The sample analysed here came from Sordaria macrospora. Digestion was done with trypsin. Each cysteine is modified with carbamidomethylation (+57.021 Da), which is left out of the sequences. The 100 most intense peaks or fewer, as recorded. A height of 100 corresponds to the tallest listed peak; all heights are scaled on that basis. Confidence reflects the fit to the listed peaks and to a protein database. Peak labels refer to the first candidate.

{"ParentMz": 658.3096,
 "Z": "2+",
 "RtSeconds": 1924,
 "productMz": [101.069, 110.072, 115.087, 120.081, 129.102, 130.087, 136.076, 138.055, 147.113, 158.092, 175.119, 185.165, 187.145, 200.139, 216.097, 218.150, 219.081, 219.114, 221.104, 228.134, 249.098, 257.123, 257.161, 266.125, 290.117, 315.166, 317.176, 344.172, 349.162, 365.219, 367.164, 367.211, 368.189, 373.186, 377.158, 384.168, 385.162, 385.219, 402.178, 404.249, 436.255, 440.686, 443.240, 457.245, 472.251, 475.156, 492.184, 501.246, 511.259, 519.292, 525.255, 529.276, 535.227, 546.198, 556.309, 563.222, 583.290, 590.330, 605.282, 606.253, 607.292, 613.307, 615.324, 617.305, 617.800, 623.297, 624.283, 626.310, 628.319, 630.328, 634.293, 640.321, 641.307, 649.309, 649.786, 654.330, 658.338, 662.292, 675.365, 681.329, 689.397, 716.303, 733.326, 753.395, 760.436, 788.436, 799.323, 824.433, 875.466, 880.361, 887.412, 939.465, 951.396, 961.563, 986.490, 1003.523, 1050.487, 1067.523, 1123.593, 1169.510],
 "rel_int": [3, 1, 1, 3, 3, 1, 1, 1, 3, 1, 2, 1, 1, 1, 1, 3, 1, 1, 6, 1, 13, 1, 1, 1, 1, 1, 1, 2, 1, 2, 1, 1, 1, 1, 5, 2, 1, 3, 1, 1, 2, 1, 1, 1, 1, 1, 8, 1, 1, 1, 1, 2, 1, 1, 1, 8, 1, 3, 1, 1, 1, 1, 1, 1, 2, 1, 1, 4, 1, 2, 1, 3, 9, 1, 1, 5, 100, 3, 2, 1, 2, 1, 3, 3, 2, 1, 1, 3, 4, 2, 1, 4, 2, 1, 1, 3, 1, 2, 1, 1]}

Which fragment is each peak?
- 147.113: y(1)
- 218.150: y(2)
- 365.219: y(3)
- 436.255: y(4)
- 583.290: y(5)
- 654.330: y(6)
- 753.395: y(7)
- 824.433: y(8)
- 939.465: y(9)
- 1067.523: y(10)
- 249.098: b(2)
- 377.158: b(3)
- 492.184: b(4)
- 563.222: b(5)
- 662.292: b(6)
- 733.326: b(7)
- 367.164: b(7)++
- 880.361: b(8)
- 440.686: b(8)++
- 951.396: b(9)
- 1169.510: b(11)
- 129.102: y(1)-H2O
- 130.087: y(1)-NH3
- 200.139: y(2)-H2O
- 519.292: y(5)-CH4SO
- 590.330: y(6)-CH4SO
- 689.397: y(7)-CH4SO
- 760.436: y(8)-CH4SO
- 875.466: y(9)-CH4SO
- 1003.523: y(10)-CH4SO
- 1050.487: y(10)-NH3
- 525.255: y(10)-H2O++
- 475.156: b(4)-NH3
- 546.198: b(5)-NH3
- 716.303: b(7)-NH3
- 221.104: a(2)
- 349.162: a(3)
- 535.227: a(5)
- 634.293: a(6)
- 626.310: precursor-CH4SO++
- 649.309: precursor-H2O++
- 219.081: internal-AM[Oxidation]
- 219.114: internal-AF
- 266.125: internal-HQ
- 290.117: internal-AM[Oxidation]A
- 110.072: imm H
- 120.081: imm F

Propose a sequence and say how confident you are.
[Gln->pyro-Glu]-QHQDAVAM[Oxidation]AFAK
Reliability: 0.99

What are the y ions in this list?
y1, y2, y3, y4, y5, y6, y7, y8, y9 and y10.

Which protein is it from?
Importin N-terminal domain-containing protein (SMACR_03526, A0A8S9A677), residues 176 to 187.

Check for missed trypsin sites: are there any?
Count: 0.